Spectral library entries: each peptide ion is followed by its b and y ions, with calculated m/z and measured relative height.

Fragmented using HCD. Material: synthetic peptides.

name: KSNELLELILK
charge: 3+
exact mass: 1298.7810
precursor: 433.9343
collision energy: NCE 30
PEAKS
147.113 ... 33 <y1>;
216.134 ... 7 <b2>;
230.114 ... 2 <b4^2>;
260.197 ... 68 <y2>;
286.656 ... 2 <b5^2>;
330.177 ... 10 <b3>;
364.749 ... 2 <y6^2>;
373.281 ... 29 <y3>;
459.220 ... 100 <b4>;
486.365 ... 45 <y4>;
572.304 ... 79 <b5>;
615.408 ... 77 <y5>;
685.388 ... 17 <b6>;
728.492 ... 54 <y6>;
814.430 ... 11 <b7>;
927.515 ... 2 <b8>

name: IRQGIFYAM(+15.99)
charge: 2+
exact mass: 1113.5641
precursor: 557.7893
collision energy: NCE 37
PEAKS
166.053 ... 100 <y1>;
237.090 ... 55 <y2>;
270.192 ... 8 <b2>;
398.251 ... 2 <b3>;
400.154 ... 4 <y3>;
455.272 ... 8 <b4>;
547.222 ... 1 <y4>;
568.357 ... 26 <b5>;
715.425 ... 58 <b6>;
878.488 ... 34 <b7>;
949.525 ... 14 <b8>

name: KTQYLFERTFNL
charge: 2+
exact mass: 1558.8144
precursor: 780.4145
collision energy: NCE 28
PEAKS
230.150 ... 15 <b2>;
246.145 ... 17 <y2>;
358.208 ... 15 <b3>;
521.272 ... 14 <b4>;
634.356 ... 21 <b5>;
650.362 ... 27 <y5>;
657.846 ... 28 <b10^2>;
714.867 ... 51 <b11^2>;
779.405 ... 35 <y6>;
910.467 ... 7 <b7>;
926.473 ... 100 <y7>;
1039.557 ... 77 <y8>;
1202.620 ... 55 <y9>;
1314.684 ... 8 <b10>;
1330.679 ... 38 <y10>;
1431.727 ... 33 <y11>